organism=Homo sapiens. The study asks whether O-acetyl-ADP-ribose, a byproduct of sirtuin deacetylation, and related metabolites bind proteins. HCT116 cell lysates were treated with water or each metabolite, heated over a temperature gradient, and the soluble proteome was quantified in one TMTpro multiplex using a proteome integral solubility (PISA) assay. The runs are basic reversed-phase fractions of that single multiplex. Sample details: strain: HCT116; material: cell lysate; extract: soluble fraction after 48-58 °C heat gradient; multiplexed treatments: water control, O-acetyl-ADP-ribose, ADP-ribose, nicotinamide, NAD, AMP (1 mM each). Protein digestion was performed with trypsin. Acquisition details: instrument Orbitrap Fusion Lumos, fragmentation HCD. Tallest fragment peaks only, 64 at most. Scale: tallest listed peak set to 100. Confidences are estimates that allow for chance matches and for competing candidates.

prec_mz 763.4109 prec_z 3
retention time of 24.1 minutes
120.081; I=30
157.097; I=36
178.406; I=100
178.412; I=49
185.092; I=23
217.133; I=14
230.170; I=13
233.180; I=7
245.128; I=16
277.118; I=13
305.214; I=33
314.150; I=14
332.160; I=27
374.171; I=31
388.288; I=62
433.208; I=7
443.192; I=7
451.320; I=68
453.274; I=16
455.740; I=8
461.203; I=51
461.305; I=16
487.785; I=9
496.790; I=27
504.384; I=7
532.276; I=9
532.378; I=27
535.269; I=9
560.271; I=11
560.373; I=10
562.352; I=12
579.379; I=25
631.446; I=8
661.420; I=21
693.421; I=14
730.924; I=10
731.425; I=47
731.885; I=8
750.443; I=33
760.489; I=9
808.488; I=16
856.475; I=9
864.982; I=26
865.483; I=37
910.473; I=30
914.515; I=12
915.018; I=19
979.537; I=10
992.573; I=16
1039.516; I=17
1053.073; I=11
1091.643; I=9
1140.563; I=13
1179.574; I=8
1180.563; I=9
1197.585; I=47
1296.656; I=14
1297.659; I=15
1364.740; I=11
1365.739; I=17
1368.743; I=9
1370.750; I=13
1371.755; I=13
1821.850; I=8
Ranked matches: {"SPFEVK(+304.21)VGTEC(+57.02)GNQK(+304.21)": "99%"}
Modified residues: a TMTpro tag on K6, carbamidomethylation on C11 and a TMTpro tag on K15 | Elemental formula: C87[13C]14H164N22[15N]4O31S | Monoisotopic mass: 2287.2128 Da | Mass error: -0.8 ppm | Matched intensity: 67% | Bonds covered: 13 of 14 | Taxon: Homo sapiens | Measured neutral mass: 2287.211 Da | Order taken from the database: S1-P2
Ion assignments:
451.320 → y(1)
579.379 → y(2)
693.421 → y(3)
750.443 → y(4)
910.473 → y(5)
455.740 → y(5)^2
1039.516 → y(6)
1140.563 → y(7)
1197.585 → y(8)
1296.656 → y(9)
864.982 → y(10)^2
914.515 → y(11)^2
185.092 → b(2)
332.160 → b(3)
461.203 → b(4)
560.271 → b(5)
992.573 → b(6)
496.790 → b(6)^2
1091.643 → b(7)
562.352 → y(2)-NH3
1179.574 → y(8)-H2O
1180.563 → y(8)-NH3
856.475 → y(10)-NH3^2
314.150 → b(3)-H2O
443.192 → b(4)-H2O
487.785 → b(6)-H2O^2
157.097 → a(2)
433.208 → a(4)
532.276 → a(5)
217.133 → PF-CO internal
245.128 → PF internal
277.118 → FE internal
374.171 → PFE internal
504.384 → VK(+304.21)-CO internal
532.378 → VK(+304.21) internal
631.446 → VK(+304.21)V internal
661.420 → EVK(+304.21) internal
760.489 → EVK(+304.21)V internal
808.488 → FEVK(+304.21) internal
120.081 → Imm-F
305.214 → cleaved tag
865.483 → y(10)^2 isotope
915.018 → y(11)^2 isotope
1297.659 → y(9) isotope